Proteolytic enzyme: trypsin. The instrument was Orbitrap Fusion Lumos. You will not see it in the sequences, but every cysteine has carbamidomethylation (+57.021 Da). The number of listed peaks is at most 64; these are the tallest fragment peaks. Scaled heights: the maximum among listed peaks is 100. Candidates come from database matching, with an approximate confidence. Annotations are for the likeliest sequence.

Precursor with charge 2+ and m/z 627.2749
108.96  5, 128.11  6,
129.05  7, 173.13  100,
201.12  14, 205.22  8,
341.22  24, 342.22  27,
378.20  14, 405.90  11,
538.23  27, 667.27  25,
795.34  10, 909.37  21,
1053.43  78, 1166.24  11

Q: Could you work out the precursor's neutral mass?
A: Multiplying (m/z − 1.00728) by 2 gives a neutral mass of 1252.535 Da.

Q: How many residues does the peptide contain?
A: Peptide length = 12 residues.

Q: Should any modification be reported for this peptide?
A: Modifications to report: none.

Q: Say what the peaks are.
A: {"y4": 378.20, "y5": 538.23, "y6": 667.27, "y7": 795.34, "y8": 909.37, "y10": 1053.43, "b2": 201.12, "a2": 173.13}

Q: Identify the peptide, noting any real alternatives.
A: SLGSNQECGSSK, probability 0.99

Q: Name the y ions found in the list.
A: y4, y5, y6, y7, y8 and y10.

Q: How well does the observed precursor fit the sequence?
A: Computed m/z 627.2750, giving -0.1 ppm error.

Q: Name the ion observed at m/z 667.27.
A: The identity of the m/z 667.27 peak is y6: the last 6 residues (ECGSSK), charge 1+.

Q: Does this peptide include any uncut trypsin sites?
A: Count: 0.